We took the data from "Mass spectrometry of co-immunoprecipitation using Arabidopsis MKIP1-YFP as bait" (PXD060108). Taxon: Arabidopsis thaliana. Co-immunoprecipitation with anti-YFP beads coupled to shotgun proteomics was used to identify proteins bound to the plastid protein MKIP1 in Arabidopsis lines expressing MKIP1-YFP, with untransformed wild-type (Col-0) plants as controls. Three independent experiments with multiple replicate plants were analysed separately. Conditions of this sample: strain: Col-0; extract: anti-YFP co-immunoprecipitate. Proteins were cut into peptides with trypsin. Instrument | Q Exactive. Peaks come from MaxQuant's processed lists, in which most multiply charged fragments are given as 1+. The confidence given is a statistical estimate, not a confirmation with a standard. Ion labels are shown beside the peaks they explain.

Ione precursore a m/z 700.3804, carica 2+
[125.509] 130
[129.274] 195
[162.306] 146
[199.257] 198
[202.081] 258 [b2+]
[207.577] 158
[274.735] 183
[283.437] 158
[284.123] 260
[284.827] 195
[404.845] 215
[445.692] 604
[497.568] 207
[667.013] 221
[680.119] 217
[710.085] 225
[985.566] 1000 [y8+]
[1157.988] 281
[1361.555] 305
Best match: SNNVEEVLNLIR, tentative
Neutral mass: 1398.746 Da